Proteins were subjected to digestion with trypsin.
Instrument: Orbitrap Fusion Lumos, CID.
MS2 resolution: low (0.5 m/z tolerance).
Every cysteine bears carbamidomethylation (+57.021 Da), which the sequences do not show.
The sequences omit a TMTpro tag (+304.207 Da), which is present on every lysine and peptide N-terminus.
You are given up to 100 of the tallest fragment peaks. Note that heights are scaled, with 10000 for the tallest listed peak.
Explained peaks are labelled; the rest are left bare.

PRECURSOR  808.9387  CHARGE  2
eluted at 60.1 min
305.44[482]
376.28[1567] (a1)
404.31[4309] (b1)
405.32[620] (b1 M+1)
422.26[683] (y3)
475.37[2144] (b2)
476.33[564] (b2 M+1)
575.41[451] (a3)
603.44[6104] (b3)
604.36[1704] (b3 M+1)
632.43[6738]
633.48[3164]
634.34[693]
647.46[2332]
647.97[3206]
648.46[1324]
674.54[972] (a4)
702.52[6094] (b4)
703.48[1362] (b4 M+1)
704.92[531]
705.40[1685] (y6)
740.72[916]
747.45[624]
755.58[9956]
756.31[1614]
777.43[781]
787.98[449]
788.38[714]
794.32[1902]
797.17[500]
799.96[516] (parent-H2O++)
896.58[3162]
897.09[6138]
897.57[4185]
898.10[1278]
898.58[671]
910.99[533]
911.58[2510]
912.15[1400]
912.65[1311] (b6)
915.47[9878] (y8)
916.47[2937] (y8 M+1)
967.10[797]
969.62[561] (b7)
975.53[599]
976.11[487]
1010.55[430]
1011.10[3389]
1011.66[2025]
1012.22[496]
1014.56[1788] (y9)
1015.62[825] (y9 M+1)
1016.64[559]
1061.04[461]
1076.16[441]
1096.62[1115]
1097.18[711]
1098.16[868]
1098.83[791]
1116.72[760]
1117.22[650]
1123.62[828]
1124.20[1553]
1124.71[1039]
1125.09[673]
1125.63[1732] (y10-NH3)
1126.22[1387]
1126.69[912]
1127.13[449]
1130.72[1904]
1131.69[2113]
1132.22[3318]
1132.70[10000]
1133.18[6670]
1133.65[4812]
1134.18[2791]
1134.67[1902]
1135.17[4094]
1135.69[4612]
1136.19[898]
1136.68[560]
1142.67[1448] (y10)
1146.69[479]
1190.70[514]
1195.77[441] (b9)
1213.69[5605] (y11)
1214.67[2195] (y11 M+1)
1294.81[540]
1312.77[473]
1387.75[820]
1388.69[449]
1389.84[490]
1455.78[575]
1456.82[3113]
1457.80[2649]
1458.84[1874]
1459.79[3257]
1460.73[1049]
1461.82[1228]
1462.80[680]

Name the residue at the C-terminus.
That is arginine (R).

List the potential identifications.
#1 VAQVPLGPECSR (99%)

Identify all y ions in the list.
y3, y6, y8, y9, y10 and y11.

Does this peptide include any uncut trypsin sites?
None present.